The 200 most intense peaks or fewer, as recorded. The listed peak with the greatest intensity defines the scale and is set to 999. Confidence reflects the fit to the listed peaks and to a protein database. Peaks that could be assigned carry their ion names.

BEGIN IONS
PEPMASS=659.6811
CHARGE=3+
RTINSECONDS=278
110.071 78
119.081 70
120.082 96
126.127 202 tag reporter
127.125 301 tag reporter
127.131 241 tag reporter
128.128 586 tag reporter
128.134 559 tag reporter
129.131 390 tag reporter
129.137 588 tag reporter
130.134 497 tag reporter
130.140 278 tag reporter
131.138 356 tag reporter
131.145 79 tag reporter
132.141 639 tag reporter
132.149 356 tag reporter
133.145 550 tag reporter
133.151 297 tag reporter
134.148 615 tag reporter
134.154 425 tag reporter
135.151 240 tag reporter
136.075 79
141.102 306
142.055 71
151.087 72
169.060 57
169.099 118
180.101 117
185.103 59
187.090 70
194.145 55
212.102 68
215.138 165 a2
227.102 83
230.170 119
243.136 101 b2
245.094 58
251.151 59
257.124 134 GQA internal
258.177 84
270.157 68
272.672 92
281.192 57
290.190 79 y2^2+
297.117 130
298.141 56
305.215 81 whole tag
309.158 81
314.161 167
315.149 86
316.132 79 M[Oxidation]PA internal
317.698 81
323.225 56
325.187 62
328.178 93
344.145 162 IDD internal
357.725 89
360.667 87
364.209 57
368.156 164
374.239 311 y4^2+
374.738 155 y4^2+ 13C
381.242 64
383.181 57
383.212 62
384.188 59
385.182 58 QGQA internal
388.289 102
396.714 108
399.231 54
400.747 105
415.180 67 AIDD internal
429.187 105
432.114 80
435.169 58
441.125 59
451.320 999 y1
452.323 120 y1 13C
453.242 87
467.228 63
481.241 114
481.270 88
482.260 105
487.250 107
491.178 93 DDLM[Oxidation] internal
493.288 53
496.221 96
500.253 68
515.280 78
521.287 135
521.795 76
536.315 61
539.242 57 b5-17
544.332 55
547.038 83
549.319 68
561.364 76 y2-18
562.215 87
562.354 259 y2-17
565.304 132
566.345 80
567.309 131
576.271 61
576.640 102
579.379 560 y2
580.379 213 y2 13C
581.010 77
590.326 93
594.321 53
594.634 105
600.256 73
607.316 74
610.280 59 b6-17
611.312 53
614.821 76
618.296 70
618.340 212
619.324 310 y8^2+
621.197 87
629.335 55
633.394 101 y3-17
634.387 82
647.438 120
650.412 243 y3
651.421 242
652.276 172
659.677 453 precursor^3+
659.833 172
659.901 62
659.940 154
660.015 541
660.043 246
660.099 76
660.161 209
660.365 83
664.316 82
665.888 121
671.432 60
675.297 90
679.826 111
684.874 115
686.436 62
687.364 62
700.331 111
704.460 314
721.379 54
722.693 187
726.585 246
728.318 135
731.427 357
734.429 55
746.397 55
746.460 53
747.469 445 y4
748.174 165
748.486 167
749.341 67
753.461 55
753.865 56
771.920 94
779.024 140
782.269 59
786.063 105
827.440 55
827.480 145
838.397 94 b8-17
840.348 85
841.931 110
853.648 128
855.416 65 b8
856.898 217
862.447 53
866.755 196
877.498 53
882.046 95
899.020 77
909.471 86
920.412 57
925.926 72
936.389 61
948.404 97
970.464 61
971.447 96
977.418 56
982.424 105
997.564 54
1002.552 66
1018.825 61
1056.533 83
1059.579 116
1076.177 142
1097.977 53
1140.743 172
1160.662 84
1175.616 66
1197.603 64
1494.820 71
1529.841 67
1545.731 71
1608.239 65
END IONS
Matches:
1. LEQGQAIDDLM[Oxidation]PAQK[TMTpro] (0.75)
Observed mass: 1976.021 Da

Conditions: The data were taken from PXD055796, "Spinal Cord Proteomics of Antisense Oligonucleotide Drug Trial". Sample from Homo sapiens. Sample conditions: run type: fraction series; material: spinal cord tissue; extract: high-pH reversed-phase peptide fraction; fraction: 49. Proteolysis was carried out with trypsin. Spectra were recorded on Orbitrap Astral using HCD fragmentation.